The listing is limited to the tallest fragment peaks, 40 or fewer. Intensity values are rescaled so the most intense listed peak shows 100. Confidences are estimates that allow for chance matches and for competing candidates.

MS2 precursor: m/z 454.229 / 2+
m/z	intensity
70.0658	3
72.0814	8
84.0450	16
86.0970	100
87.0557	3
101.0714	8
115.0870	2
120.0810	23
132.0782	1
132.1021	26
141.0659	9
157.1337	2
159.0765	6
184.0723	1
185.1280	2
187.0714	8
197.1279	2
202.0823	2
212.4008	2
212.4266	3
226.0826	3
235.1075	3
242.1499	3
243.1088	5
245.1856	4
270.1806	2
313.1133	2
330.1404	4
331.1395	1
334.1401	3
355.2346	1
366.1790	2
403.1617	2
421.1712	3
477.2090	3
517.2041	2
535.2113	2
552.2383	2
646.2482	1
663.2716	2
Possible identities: {"ADFSNQLL": "firm, 99%"}
Molecular formula: C40H62N10O14 | Theoretical neutral mass: 906.4447 Da | Matched intensity: 84% | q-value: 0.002 | Observed mass: 906.443 Da | Termini: one end was not made by the enzyme
Fragment annotation:
  84.0450 Q-NH3 immonium
  86.0970 L/I immonium
  87.0557 N immonium
  101.0714 Q immonium
  120.0810 F immonium
  132.1021 y1
  159.0765 a2
  184.0723 internal SN-H2O
  187.0714 b2
  202.0823 internal SN
  235.1075 internal FS
  242.1499 internal QL
  243.1088 internal NQ
  245.1856 y2
  330.1404 internal SNQ
  334.1401 b3
  355.2346 y3-H2O
  403.1617 b4-H2O
  421.1712 b4
  477.2090 internal FSNQ
  517.2041 b5-H2O
  535.2113 b5
  646.2482 b6-NH3
  663.2716 b6

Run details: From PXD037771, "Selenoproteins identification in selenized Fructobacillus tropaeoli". The sample was obtained from Fructobacillus tropaeoli. Experimental condition: strain: CRL 2034; material: cell-free extract; medium: MRSf; time: 24 h growth; extract: size-exclusion chromatography selenium peak fraction, trypsin digest. Proteins were cut into peptides with trypsin. Fragmentation: HCD; instrument: Q Exactive HF.